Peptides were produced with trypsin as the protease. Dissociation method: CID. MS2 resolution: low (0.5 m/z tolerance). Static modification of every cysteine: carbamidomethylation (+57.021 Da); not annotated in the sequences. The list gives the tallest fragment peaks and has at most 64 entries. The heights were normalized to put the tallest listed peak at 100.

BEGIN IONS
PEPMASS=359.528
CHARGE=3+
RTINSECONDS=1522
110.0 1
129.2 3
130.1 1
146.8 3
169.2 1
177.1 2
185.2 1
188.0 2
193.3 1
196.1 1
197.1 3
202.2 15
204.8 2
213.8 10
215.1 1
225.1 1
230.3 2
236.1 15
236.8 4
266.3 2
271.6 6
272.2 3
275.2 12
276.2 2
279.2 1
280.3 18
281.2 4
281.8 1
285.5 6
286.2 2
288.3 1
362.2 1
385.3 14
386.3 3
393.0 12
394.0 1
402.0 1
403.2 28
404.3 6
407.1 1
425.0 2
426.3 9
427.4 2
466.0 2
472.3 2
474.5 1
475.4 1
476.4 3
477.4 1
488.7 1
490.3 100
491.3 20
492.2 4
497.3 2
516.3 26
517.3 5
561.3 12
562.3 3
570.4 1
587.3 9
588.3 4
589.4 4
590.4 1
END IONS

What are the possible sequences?
HHQLAPVM(ox)K
Match confidence: very strong

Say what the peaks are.
y3 2+ at 197.1, b3 2+ at 202.2, b2 at 275.2, b3-H2O at 385.3, b3-H2O M+1 at 386.3, b3 at 403.2, b3 M+1 at 404.3, y4 at 490.3, y4 M+1 at 491.3, b4 at 516.3, b4 M+1 at 517.3, y5 at 561.3, y5 M+1 at 562.3, b5 at 587.3, b5 M+1 at 588.3

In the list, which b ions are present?
b2, b3, b4 and b5.